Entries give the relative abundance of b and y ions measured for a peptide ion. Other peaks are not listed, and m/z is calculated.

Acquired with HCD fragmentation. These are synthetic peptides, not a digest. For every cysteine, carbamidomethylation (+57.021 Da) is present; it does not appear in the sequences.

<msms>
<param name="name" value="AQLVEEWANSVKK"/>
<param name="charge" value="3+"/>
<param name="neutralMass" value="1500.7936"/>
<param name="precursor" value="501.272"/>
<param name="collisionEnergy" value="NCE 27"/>
<data>
  <p mz="147.113" intensity="4" assignment="y1"/>
  <p mz="200.103" intensity="39" assignment="b2"/>
  <p mz="275.208" intensity="3" assignment="y2"/>
  <p mz="288.179" intensity="1" assignment="y5++"/>
  <p mz="313.187" intensity="7" assignment="b3"/>
  <p mz="323.698" intensity="1" assignment="y6++"/>
  <p mz="374.276" intensity="1" assignment="y3"/>
  <p mz="412.255" intensity="1" assignment="b4"/>
  <p mz="416.737" intensity="3" assignment="y7++"/>
  <p mz="461.308" intensity="3" assignment="y4"/>
  <p mz="481.259" intensity="4" assignment="y8++"/>
  <p mz="541.298" intensity="1" assignment="b5"/>
  <p mz="545.780" intensity="21" assignment="y9++"/>
  <p mz="575.351" intensity="8" assignment="y5"/>
  <p mz="595.314" intensity="37" assignment="y10++"/>
  <p mz="646.388" intensity="12" assignment="y6"/>
  <p mz="651.856" intensity="100" assignment="y11++"/>
  <p mz="670.341" intensity="1" assignment="b6"/>
  <p mz="715.886" intensity="5" assignment="y12++"/>
  <p mz="832.468" intensity="11" assignment="y7"/>
  <p mz="856.420" intensity="1" assignment="b7"/>
  <p mz="961.510" intensity="9" assignment="y8"/>
  <p mz="1090.553" intensity="14" assignment="y9"/>
  <p mz="1189.621" intensity="1" assignment="y10"/>
</data>
</msms>

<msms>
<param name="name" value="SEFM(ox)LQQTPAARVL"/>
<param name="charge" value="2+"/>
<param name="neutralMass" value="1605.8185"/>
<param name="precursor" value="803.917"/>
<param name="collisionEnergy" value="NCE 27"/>
<data>
  <p mz="217.082" intensity="11" assignment="b2"/>
  <p mz="231.170" intensity="1" assignment="y2"/>
  <p mz="364.150" intensity="19" assignment="b3"/>
  <p mz="387.271" intensity="16" assignment="y3"/>
  <p mz="458.309" intensity="10" assignment="y4"/>
  <p mz="492.285" intensity="1" assignment="y9++"/>
  <p mz="511.186" intensity="32" assignment="b4"/>
  <p mz="529.346" intensity="4" assignment="y5"/>
  <p mz="548.827" intensity="1" assignment="y10++"/>
  <p mz="622.345" intensity="4" assignment="y11++"/>
  <p mz="624.270" intensity="19" assignment="b5"/>
  <p mz="626.398" intensity="100" assignment="y6"/>
  <p mz="688.835" intensity="8" assignment="b12++"/>
  <p mz="695.879" intensity="13" assignment="y12++"/>
  <p mz="727.446" intensity="46" assignment="y7"/>
  <p mz="738.369" intensity="4" assignment="b13++"/>
  <p mz="752.328" intensity="11" assignment="b6"/>
  <p mz="855.505" intensity="48" assignment="y8"/>
  <p mz="880.387" intensity="8" assignment="b7"/>
  <p mz="981.435" intensity="13" assignment="b8"/>
  <p mz="983.563" intensity="45" assignment="y9"/>
  <p mz="1096.647" intensity="29" assignment="y10"/>
  <p mz="1149.525" intensity="1" assignment="b10"/>
  <p mz="1220.562" intensity="1" assignment="b11"/>
  <p mz="1243.683" intensity="7" assignment="y11"/>
  <p mz="1376.663" intensity="1" assignment="b12"/>
  <p mz="1390.751" intensity="3" assignment="y12"/>
</data>
</msms>

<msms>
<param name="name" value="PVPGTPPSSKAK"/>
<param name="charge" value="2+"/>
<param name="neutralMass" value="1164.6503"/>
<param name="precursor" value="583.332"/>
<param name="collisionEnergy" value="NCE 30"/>
<data>
  <p mz="147.113" intensity="1" assignment="y1"/>
  <p mz="197.128" intensity="23" assignment="b2"/>
  <p mz="357.711" intensity="9" assignment="y7++"/>
  <p mz="408.235" intensity="2" assignment="y8++"/>
  <p mz="452.250" intensity="1" assignment="b5"/>
  <p mz="485.272" intensity="100" assignment="y10++"/>
  <p mz="534.806" intensity="2" assignment="y11++"/>
  <p mz="617.362" intensity="5" assignment="y6"/>
  <p mz="714.414" intensity="35" assignment="y7"/>
  <p mz="815.462" intensity="2" assignment="y8"/>
  <p mz="872.484" intensity="7" assignment="y9"/>
  <p mz="969.536" intensity="55" assignment="y10"/>
</data>
</msms>

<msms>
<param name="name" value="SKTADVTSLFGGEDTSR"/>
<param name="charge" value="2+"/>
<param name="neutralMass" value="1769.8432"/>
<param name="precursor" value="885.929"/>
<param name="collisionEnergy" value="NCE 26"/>
<data>
  <p mz="175.119" intensity="7" assignment="y1"/>
  <p mz="216.134" intensity="51" assignment="b2"/>
  <p mz="317.182" intensity="18" assignment="b3"/>
  <p mz="363.199" intensity="25" assignment="y3"/>
  <p mz="388.219" intensity="12" assignment="b4"/>
  <p mz="478.226" intensity="11" assignment="y4"/>
  <p mz="503.246" intensity="44" assignment="b5"/>
  <p mz="602.314" intensity="54" assignment="b6"/>
  <p mz="664.290" intensity="17" assignment="y6"/>
  <p mz="703.362" intensity="19" assignment="b7"/>
  <p mz="721.311" intensity="56" assignment="y7"/>
  <p mz="790.394" intensity="13" assignment="b8"/>
  <p mz="842.413" intensity="5" assignment="y16++"/>
  <p mz="868.380" intensity="100" assignment="y8"/>
  <p mz="903.478" intensity="37" assignment="b9"/>
  <p mz="981.464" intensity="23" assignment="y9"/>
  <p mz="1050.547" intensity="29" assignment="b10"/>
  <p mz="1068.496" intensity="56" assignment="y10"/>
  <p mz="1169.543" intensity="100" assignment="y11"/>
  <p mz="1268.612" intensity="49" assignment="y12"/>
  <p mz="1383.639" intensity="29" assignment="y13"/>
  <p mz="1408.659" intensity="6" assignment="b14"/>
  <p mz="1454.676" intensity="23" assignment="y14"/>
  <p mz="1555.724" intensity="37" assignment="y15"/>
</data>
</msms>

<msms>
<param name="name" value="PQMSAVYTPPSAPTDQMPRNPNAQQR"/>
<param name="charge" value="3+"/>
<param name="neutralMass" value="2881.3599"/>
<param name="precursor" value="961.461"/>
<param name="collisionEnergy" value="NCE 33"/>
<data>
  <p mz="175.119" intensity="10" assignment="y1"/>
  <p mz="226.119" intensity="55" assignment="b2"/>
  <p mz="303.178" intensity="2" assignment="y2"/>
  <p mz="357.159" intensity="18" assignment="b3"/>
  <p mz="431.236" intensity="5" assignment="y3"/>
  <p mz="444.191" intensity="11" assignment="b4"/>
  <p mz="515.228" intensity="15" assignment="b5"/>
  <p mz="540.786" intensity="2" assignment="y9++"/>
  <p mz="614.297" intensity="11" assignment="b6"/>
  <p mz="670.336" intensity="45" assignment="y11++"/>
  <p mz="713.369" intensity="5" assignment="y6"/>
  <p mz="777.360" intensity="3" assignment="b7"/>
  <p mz="826.900" intensity="5" assignment="y14++"/>
  <p mz="827.412" intensity="6" assignment="y7"/>
  <p mz="862.418" intensity="4" assignment="y15++"/>
  <p mz="905.934" intensity="5" assignment="y16++"/>
  <p mz="954.461" intensity="13" assignment="y17++"/>
  <p mz="1002.987" intensity="100" assignment="y18++"/>
  <p mz="1053.511" intensity="34" assignment="y19++"/>
  <p mz="1135.043" intensity="45" assignment="y20++"/>
  <p mz="1184.577" intensity="19" assignment="y21++"/>
  <p mz="1220.095" intensity="9" assignment="y22++"/>
  <p mz="1263.611" intensity="10" assignment="y23++"/>
  <p mz="1329.132" intensity="15" assignment="y24++"/>
  <p mz="1339.665" intensity="7" assignment="y11"/>
</data>
</msms>

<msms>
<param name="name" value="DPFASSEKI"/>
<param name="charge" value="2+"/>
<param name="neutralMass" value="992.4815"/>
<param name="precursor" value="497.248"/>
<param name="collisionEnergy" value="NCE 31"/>
<data>
  <p mz="132.102" intensity="14" assignment="y1"/>
  <p mz="213.087" intensity="57" assignment="b2"/>
  <p mz="260.197" intensity="47" assignment="y2"/>
  <p mz="360.155" intensity="55" assignment="b3"/>
  <p mz="389.239" intensity="10" assignment="y3"/>
  <p mz="391.208" intensity="2" assignment="y7++"/>
  <p mz="431.193" intensity="22" assignment="b4"/>
  <p mz="439.735" intensity="29" assignment="y8++"/>
  <p mz="476.271" intensity="16" assignment="y4"/>
  <p mz="518.225" intensity="6" assignment="b5"/>
  <p mz="563.304" intensity="72" assignment="y5"/>
  <p mz="605.257" intensity="2" assignment="b6"/>
  <p mz="634.341" intensity="100" assignment="y6"/>
  <p mz="734.299" intensity="5" assignment="b7"/>
  <p mz="781.409" intensity="72" assignment="y7"/>
  <p mz="862.394" intensity="3" assignment="b8"/>
  <p mz="878.462" intensity="3" assignment="y8"/>
</data>
</msms>

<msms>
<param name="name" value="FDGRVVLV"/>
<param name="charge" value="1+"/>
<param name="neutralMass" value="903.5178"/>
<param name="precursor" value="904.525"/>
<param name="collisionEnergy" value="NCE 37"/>
<data>
  <p mz="231.170" intensity="7" assignment="y2"/>
  <p mz="263.103" intensity="24" assignment="b2"/>
  <p mz="320.124" intensity="6" assignment="b3"/>
  <p mz="330.239" intensity="1" assignment="y3"/>
  <p mz="476.225" intensity="34" assignment="b4"/>
  <p mz="575.294" intensity="7" assignment="b5"/>
  <p mz="585.408" intensity="2" assignment="y5"/>
  <p mz="642.430" intensity="100" assignment="y6"/>
  <p mz="674.362" intensity="8" assignment="b6"/>
  <p mz="757.457" intensity="2" assignment="y7"/>
  <p mz="787.446" intensity="6" assignment="b7"/>
</data>
</msms>

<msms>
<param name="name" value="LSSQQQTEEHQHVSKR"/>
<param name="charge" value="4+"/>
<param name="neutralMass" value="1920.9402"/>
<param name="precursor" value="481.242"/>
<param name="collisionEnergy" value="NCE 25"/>
<data>
  <p mz="201.123" intensity="26" assignment="b2"/>
  <p mz="390.246" intensity="9" assignment="y3"/>
  <p mz="417.546" intensity="10" assignment="y10+++"/>
  <p mz="446.249" intensity="6" assignment="y7++"/>
  <p mz="502.918" intensity="9" assignment="y12+++"/>
  <p mz="510.770" intensity="11" assignment="y8++"/>
  <p mz="545.605" intensity="15" assignment="y13+++"/>
  <p mz="574.615" intensity="75" assignment="y14+++"/>
  <p mz="575.292" intensity="70" assignment="y9++"/>
  <p mz="603.626" intensity="100" assignment="y15+++"/>
  <p mz="625.815" intensity="63" assignment="y10++"/>
  <p mz="689.845" intensity="27" assignment="y11++"/>
  <p mz="753.874" intensity="30" assignment="y12++"/>
  <p mz="817.903" intensity="8" assignment="y13++"/>
</data>
</msms>

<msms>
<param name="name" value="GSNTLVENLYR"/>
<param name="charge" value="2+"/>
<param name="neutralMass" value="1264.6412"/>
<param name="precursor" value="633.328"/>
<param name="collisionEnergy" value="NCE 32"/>
<data>
  <p mz="145.061" intensity="3" assignment="b2"/>
  <p mz="175.119" intensity="9" assignment="y1"/>
  <p mz="259.104" intensity="4" assignment="b3"/>
  <p mz="338.182" intensity="9" assignment="y2"/>
  <p mz="360.151" intensity="14" assignment="b4"/>
  <p mz="397.214" intensity="1" assignment="y6++"/>
  <p mz="451.266" intensity="4" assignment="y3"/>
  <p mz="473.235" intensity="4" assignment="b5"/>
  <p mz="565.309" intensity="19" assignment="y4"/>
  <p mz="572.304" intensity="1" assignment="b6"/>
  <p mz="694.352" intensity="50" assignment="y5"/>
  <p mz="701.346" intensity="1" assignment="b7"/>
  <p mz="793.420" intensity="100" assignment="y6"/>
  <p mz="906.504" intensity="41" assignment="y7"/>
  <p mz="1007.552" intensity="16" assignment="y8"/>
  <p mz="1121.595" intensity="2" assignment="y9"/>
</data>
</msms>